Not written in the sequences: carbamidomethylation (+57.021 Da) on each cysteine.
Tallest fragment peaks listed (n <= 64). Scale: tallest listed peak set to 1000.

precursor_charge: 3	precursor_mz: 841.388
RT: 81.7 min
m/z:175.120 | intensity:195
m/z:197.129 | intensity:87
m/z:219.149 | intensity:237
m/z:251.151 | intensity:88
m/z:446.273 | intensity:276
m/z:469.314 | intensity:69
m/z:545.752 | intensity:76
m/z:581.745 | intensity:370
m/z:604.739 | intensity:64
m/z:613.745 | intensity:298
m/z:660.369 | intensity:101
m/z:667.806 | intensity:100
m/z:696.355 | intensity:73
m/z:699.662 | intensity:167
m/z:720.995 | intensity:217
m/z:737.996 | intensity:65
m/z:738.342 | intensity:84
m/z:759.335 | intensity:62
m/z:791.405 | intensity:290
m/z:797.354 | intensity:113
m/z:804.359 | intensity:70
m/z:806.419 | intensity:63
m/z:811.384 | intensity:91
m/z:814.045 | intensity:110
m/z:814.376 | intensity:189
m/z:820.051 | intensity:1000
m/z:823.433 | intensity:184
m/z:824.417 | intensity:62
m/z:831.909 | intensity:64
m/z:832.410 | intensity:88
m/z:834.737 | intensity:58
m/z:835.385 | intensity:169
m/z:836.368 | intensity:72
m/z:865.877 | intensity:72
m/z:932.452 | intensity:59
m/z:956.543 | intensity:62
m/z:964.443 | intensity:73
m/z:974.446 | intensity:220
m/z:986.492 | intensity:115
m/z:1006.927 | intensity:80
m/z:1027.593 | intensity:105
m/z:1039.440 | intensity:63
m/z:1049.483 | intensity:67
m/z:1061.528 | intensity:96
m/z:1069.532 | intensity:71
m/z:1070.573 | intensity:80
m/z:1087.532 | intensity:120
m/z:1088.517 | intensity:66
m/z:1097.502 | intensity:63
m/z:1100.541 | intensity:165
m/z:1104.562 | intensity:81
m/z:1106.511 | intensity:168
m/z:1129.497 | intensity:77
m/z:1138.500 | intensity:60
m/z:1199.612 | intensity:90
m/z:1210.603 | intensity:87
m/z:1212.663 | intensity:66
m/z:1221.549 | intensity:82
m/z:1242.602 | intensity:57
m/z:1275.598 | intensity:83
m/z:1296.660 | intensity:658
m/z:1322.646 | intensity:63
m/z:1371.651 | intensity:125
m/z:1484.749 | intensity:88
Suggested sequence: FVDGLM[Oxidation]IHSGDPVNYYVDTAVR with a potassium ion in place of a proton (+37.956 Da) (unlocalised) 90%
Protein match: Small ribosomal subunit protein uS3 (RPS3, P23396)
Location: 152-173
Organism: Homo sapiens
Neutral mass: 2521.142 Da
Interpreted peaks: 175.120 [y1]; 219.149 [a2]; 446.273 [y4]; 604.739 [b11-H2O^2]; 613.745 [b11^2]; 660.369 [y6]; 720.995 [y19^3]; 797.354 [y14^2]; 820.051 [precursor-CH4SO^3]; 823.433 [y7]; 835.385 [precursor-H2O^3]; 865.877 [y15^2]; 986.492 [y8]; 1100.541 [y9]; 1106.511 [y20-CH4SO^2]; 1129.497 [y20-H2O^2]; 1138.500 [y20^2]; 1199.612 [y10]; 1296.660 [y11]

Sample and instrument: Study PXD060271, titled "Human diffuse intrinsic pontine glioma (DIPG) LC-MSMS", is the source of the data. Taxon: Homo sapiens. Proteolytic enzyme: trypsin. The instrument was Q Exactive HF, and the fragmentation method was HCD.